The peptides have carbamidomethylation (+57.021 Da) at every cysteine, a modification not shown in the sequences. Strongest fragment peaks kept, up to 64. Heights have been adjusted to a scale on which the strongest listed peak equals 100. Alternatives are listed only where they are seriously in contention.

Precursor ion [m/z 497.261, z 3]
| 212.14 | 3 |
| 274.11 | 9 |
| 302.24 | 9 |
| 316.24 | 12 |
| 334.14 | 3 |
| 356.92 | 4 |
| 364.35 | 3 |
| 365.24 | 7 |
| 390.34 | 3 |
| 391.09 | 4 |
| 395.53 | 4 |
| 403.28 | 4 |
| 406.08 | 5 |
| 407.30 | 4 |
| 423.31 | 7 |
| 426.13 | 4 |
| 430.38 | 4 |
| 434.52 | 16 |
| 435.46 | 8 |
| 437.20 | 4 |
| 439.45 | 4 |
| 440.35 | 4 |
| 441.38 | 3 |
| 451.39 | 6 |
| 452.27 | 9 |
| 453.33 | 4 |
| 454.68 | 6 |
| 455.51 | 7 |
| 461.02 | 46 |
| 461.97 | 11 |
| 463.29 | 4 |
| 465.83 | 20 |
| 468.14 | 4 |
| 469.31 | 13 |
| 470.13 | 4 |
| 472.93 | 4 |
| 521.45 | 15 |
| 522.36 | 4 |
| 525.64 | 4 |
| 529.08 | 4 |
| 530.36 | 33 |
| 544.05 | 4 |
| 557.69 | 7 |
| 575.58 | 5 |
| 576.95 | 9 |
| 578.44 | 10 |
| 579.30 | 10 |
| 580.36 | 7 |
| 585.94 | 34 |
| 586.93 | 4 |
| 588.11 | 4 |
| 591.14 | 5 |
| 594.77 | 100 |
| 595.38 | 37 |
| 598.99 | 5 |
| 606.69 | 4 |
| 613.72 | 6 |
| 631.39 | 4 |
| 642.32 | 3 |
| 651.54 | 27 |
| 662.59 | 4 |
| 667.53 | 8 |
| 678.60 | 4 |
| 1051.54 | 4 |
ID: (fo)-CIEEAIDKLSKR
Confidence: 0.90
Close rivals: nothing close
Mods: formylation on the N-terminus; Chemical formula: C62H108N18O22S; Monoisotopic mass: 1488.7606 Da
Fragment assignments: 274.11 a2; 302.24 b2; 316.24 y5(2+) or b5(2+); 390.34 y3; 465.83 y8(2+); 521.45 y9-18(2+); 530.36 y9(2+); 594.77 y10(2+) or b10(2+); 651.54 y11(2+)

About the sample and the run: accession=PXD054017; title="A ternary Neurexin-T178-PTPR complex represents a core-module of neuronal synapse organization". The study's record names Mus musculus and Rattus norvegicus. For digestion, trypsin was used. Precursors were fragmented using CID. Fragment masses are of low resolution, good to about 0.5 m/z.